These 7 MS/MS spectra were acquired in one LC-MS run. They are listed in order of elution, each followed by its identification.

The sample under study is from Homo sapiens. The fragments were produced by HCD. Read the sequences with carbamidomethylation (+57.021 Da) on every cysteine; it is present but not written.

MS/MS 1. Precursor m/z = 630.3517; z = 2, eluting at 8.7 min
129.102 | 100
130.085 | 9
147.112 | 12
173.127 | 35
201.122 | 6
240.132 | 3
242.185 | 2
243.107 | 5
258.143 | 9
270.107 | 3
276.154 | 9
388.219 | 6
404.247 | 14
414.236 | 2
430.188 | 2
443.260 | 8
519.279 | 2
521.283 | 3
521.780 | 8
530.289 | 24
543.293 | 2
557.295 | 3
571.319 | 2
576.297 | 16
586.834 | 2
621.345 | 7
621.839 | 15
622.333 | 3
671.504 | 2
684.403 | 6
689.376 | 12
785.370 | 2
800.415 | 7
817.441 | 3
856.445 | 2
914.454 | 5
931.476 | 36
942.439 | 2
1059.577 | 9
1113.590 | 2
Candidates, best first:
1) SLKNQIGDKEK 99%
Neutral mass: 1258.689 Da
Assigned peaks:
* 129.102 = y1-18
* 130.085 = y1-17
* 147.112 = y1
* 173.127 = a2
* 201.122 = b2
* 242.185 = internal-LK
* 243.107 = internal-NQ
* 258.143 = y2-18
* 276.154 = y2
* 404.247 = y3
* 414.236 = internal-IGDK
* 430.188 = internal-GDKE
* 443.260 = b4
* 519.279 = y4
* 521.283 = y9-18^2+
* 521.780 = y9-17^2+
* 530.289 = y9^2+
* 557.295 = b10^2+
* 571.319 = b5
* 576.297 = y5
* 586.834 = y10^2+
* 621.345 = p-18^2+
* 621.839 = p-17^2+
* 684.403 = b6
* 689.376 = y6
* 800.415 = y7-17
* 817.441 = y7
* 856.445 = b8
* 914.454 = y8-17
* 931.476 = y8
* 1059.577 = y9
* 1113.590 = b10

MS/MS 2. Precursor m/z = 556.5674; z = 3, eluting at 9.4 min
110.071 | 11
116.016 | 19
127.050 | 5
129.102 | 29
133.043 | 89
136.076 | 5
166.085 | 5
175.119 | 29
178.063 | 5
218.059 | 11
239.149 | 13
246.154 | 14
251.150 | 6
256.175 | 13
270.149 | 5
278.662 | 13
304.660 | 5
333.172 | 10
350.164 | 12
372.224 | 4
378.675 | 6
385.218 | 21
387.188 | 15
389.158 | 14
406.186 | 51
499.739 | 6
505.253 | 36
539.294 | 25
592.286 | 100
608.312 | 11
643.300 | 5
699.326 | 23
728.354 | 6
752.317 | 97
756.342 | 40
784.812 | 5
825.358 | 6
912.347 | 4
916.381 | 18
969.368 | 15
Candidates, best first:
1) VREPGCGCCSVCAR 99%
Neutral mass: 1666.680 Da
Assigned peaks:
* 133.043 = immonium C(cam)
* 175.119 = y1
* 218.059 = internal-GC
* 239.149 = b2-17
* 246.154 = y2
* 256.175 = b2
* 270.149 = b5^2+
* 350.164 = b6^2+
* 378.675 = b7^2+
* 385.218 = b3
* 389.158 = y3-17
* 406.186 = y3
* 505.253 = y4
* 539.294 = b5
* 592.286 = y5
* 699.326 = b6
* 728.354 = a7
* 752.317 = y6
* 756.342 = b7
* 784.812 = y13^2+
* 912.347 = y7
* 916.381 = b8
* 969.368 = y8

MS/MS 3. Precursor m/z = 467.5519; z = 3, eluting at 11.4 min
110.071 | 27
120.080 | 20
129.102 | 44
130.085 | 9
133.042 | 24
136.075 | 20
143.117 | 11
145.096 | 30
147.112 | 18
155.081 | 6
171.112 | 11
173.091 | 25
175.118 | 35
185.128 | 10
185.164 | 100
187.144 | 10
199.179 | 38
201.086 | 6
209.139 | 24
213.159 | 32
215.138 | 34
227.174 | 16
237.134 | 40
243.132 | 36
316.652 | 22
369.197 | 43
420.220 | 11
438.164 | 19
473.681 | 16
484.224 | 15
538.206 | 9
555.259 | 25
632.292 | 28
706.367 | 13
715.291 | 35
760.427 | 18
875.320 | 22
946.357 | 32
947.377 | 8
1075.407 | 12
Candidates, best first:
1) VLLEACCADGHR 99%
Neutral mass: 1399.634 Da
Assigned peaks:
* 110.071 = immonium H
* 133.042 = immonium C(cam)
* 173.091 = internal-EA-28
* 175.118 = y1
* 185.164 = a2
* 199.179 = internal-LL-28
* 201.086 = internal-EA
* 213.159 = b2
* 215.138 = internal-LE-28
* 227.174 = internal-LL
* 243.132 = internal-LE
* 369.197 = y3
* 438.164 = y7^2+
* 473.681 = y8^2+
* 484.224 = y4
* 538.206 = y9^2+
* 555.259 = y5
* 715.291 = y6
* 875.320 = y7
* 946.357 = y8
* 1075.407 = y9

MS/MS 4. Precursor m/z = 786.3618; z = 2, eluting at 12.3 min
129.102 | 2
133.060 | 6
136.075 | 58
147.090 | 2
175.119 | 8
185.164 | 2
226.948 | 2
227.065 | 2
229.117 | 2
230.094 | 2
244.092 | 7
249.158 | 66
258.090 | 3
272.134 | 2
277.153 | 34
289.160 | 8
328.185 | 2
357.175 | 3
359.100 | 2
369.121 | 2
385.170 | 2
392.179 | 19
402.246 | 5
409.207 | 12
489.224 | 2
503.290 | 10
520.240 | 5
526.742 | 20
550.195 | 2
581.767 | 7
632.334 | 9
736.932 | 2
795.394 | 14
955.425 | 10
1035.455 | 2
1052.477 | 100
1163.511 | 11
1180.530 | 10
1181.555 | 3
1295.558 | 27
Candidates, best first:
1) YLDQPCYETINR 99%
Neutral mass: 1570.709 Da
Assigned peaks:
* 136.075 = immonium Y
* 175.119 = y1
* 229.117 = internal-LD
* 230.094 = internal-PC-28
* 244.092 = internal-DQ
* 249.158 = a2
* 258.090 = internal-PC
* 272.134 = y2-17
* 277.153 = b2
* 289.160 = y2
* 357.175 = internal-LDQ
* 392.179 = b3
* 402.246 = y3
* 503.290 = y4
* 520.240 = b4
* 526.742 = y8^2+
* 550.195 = internal-PCYE
* 581.767 = y9-18^2+
* 632.334 = y5
* 795.394 = y6
* 955.425 = y7
* 1035.455 = y8-17
* 1052.477 = y8
* 1163.511 = y9-17
* 1180.530 = y9
* 1295.558 = y10

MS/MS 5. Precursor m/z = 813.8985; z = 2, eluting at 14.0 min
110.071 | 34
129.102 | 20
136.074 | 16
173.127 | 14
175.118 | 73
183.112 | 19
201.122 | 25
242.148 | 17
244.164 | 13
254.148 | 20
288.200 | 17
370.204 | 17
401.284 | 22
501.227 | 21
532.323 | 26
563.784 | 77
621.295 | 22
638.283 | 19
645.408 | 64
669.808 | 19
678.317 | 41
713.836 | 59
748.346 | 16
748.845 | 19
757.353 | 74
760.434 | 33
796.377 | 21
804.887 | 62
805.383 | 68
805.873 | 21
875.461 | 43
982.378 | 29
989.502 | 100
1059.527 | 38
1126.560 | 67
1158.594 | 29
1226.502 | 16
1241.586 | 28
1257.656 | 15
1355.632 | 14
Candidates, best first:
1) LSANDHNDDIMLIR 99%
Neutral mass: 1625.782 Da
Assigned peaks:
* 110.071 = immonium H
* 173.127 = a2
* 175.118 = y1
* 183.112 = b2-18
* 201.122 = b2
* 244.164 = a3
* 254.148 = b3-18
* 288.200 = y2
* 401.284 = y3
* 501.227 = b5
* 532.323 = y4
* 563.784 = y9^2+
* 621.295 = y10^2+
* 638.283 = b6
* 645.408 = y5
* 669.808 = y11-17^2+
* 678.317 = y11^2+
* 713.836 = y12^2+
* 748.346 = y13-18^2+
* 748.845 = y13-17^2+
* 757.353 = y13^2+
* 760.434 = y6
* 804.887 = p-18^2+
* 805.383 = p-17^2+
* 875.461 = y7
* 982.378 = b9
* 989.502 = y8
* 1126.560 = y9
* 1226.502 = b11
* 1241.586 = y10
* 1355.632 = y11
Probable second peptide in the scan: AGIQVVGDDLTVTNPK, 2+, precursor 813.94. Ions: b3 242.148, b4 370.204, y10 1059.527, y11 1158.594, y12 1257.656

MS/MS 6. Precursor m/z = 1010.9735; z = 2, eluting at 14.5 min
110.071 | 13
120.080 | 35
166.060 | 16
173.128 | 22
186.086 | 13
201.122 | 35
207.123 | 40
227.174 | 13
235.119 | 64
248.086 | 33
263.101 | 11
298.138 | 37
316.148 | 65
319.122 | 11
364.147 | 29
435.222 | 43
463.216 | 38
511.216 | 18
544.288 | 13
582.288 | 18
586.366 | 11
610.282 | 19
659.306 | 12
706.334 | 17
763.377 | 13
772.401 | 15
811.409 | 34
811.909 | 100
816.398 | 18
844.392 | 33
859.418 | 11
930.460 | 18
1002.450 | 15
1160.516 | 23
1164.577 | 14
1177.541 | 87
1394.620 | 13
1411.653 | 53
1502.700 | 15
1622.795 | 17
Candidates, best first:
1) VTDFFPHPGFNKDLSAND 90%
Neutral mass: 2019.932 Da
Assigned peaks:
* 110.071 = immonium H
* 120.080 = immonium F
* 173.128 = a2
* 186.086 = internal-AN
* 201.122 = b2
* 207.123 = internal-PH-28
* 235.119 = internal-PH
* 248.086 = y2
* 263.101 = internal-DF
* 298.138 = b3-18
* 316.148 = b3
* 319.122 = y3
* 364.147 = internal-TDF
* 435.222 = a4
* 463.216 = b4
* 511.216 = internal-TDFF
* 544.288 = internal-PGFNK
* 582.288 = a5
* 610.282 = b5
* 659.306 = internal-PGFNKD
* 706.334 = y13^2+
* 816.398 = a7
* 844.392 = b7
* 1002.450 = p-17^2+
* 1160.516 = y11-17
* 1177.541 = y11
* 1394.620 = y13-17
* 1411.653 = y13
* 1502.700 = b13

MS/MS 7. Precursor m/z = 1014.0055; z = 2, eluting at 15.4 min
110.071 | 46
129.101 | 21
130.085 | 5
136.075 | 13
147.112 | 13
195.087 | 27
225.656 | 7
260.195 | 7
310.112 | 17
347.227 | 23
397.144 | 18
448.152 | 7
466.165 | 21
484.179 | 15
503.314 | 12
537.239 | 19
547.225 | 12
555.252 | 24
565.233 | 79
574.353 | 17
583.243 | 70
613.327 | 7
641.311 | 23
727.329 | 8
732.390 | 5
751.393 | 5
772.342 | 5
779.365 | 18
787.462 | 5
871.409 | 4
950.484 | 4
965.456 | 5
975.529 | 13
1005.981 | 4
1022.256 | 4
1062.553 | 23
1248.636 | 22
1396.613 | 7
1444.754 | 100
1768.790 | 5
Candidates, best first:
1) HGDSSVPVWSGMNVAGVSLK 99%
Neutral mass: 2025.996 Da
Assigned peaks:
* 110.071 = immonium H
* 129.101 = y1-18
* 130.085 = y1-17
* 147.112 = y1
* 195.087 = b2
* 260.195 = y2
* 310.112 = b3
* 347.227 = y3
* 397.144 = b4
* 466.165 = b5-18
* 484.179 = b5
* 503.314 = y5
* 555.252 = b11^2+
* 565.233 = b6-18
* 574.353 = y6
* 583.243 = b6
* 727.329 = b14^2+
* 779.365 = b8
* 787.462 = y8
* 975.529 = y10
* 1062.553 = y11
* 1248.636 = y12
* 1444.754 = y14